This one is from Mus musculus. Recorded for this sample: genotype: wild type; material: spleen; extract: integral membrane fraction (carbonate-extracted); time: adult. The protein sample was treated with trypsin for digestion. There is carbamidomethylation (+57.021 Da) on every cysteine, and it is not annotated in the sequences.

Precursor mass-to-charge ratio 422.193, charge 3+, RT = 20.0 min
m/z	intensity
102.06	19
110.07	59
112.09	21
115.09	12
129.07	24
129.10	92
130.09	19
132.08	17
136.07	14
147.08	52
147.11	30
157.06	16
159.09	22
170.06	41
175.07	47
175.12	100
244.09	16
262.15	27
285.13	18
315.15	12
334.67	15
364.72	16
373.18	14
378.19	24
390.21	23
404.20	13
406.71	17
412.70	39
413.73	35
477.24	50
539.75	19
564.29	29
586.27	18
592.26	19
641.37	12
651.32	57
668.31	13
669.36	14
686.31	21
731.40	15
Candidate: WRQDSDSQSR [99%]
Modified residues: none
Formula: C50H77N19O20
Calculated monoisotopic mass: 1263.5592 Da
Bond coverage: 7 of 9
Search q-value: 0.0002
Fragment assignments:
175.12: y1 +R
262.15: y2 +S
390.21: y3 +Q
477.24: y4 +S
592.26: y5 +D
539.75: y9^2
586.27: b4
373.18: y3-NH3
285.13: b4-NH3^2
112.09: imm R-NH3
159.09: imm W